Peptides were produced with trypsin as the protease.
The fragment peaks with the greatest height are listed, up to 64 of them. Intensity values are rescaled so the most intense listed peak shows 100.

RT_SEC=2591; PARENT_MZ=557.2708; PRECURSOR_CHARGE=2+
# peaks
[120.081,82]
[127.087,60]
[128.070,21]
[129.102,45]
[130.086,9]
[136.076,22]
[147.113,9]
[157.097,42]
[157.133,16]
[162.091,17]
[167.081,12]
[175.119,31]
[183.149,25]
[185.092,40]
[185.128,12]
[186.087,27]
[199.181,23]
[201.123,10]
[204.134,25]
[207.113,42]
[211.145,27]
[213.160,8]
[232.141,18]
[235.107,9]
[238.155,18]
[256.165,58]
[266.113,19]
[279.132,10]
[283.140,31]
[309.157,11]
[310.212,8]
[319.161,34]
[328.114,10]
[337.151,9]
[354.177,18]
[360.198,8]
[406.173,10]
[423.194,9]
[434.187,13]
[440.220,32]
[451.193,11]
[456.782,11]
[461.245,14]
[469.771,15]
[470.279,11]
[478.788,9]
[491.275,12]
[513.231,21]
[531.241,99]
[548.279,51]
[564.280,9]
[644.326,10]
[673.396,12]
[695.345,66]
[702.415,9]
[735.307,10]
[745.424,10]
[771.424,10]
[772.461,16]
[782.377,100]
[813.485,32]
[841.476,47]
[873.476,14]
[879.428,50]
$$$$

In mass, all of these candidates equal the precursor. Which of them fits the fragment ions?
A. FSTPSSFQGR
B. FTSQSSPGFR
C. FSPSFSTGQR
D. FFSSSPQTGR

Answer: C
Matched fragment ions of the b and y series: 6 for A, 1 for B, 9 for C and 3 for D.

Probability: 99%
Fragment matches: y1 +R (175.119); y3 +GQ (360.198); y4 +T (461.245); y5 +S (548.279); y6 +F (695.345); y7 +S (782.377); y8 +P (879.428); y8^2 (440.220); b2 +FS (235.107); a2 (207.113); immonium F (120.081)